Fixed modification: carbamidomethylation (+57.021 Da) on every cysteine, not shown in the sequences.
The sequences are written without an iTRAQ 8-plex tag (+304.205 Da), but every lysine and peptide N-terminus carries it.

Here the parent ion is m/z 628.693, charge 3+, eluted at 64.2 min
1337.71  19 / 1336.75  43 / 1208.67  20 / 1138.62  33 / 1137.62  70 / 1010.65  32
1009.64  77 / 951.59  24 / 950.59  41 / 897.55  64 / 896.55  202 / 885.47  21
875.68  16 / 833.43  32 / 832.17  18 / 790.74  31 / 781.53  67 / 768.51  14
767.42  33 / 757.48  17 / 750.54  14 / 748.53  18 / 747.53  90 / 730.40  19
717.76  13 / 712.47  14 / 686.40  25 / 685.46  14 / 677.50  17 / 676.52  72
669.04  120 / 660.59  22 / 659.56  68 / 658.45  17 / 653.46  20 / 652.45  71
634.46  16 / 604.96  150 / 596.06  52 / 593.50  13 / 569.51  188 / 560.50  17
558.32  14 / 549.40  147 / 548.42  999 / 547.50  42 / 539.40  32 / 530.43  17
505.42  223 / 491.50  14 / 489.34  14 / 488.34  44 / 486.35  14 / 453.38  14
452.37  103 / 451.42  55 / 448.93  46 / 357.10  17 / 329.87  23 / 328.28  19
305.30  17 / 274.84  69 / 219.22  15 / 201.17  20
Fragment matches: 451.42 = y1; 548.42 = y2; 274.84 = y2++; 676.52 = y3; 747.53 = y4; 452.37 = b1; 539.40 = b2; 652.45 = b3; 781.53 = b4; 896.55 = b5; 448.93 = b5++; 1009.64 = b6; 505.42 = b6++; 1137.62 = b7; 569.51 = b7++; 1208.67 = b8; 604.96 = b8++; 1336.75 = b9; 669.04 = b9++; 659.56 = y3-NH3; 596.06 = b8-H2O++; 453.38 = b1 M+1; 549.40 = y2 M+1; 653.46 = b3 M+1; 660.59 = y3-NH3 M+1; 677.50 = y3 M+1; 748.53 = y4 M+1; 897.55 = b5 M+1; 1010.65 = b6 M+1; 1138.62 = b7 M+1; 1337.71 = b9 M+1
Likeliest peptide: FSIEDLQAQPK - confident, 99%
Molecular formula: C71[13C]14H138N20[15N]2O25
Monoisotopic mass: 1883.0614 Da
Matched intensity: 83%
Bonds covered: 10 of 10
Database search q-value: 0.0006
Protein match: Thymocyte nuclear protein 1 (Thyn1, Q6P3E0)
Protein positions: 76-86

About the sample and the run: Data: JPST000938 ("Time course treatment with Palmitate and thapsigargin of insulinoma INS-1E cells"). The biological material was derived from Rattus rattus. Recorded for this sample: material: INS-1E insulinoma cells; strain: INS-1E. The digesting enzyme was trypsin. Run on LTQ Orbitrap Velos, fragmented with CID. The fragment scans are low resolution (about ±0.5 m/z).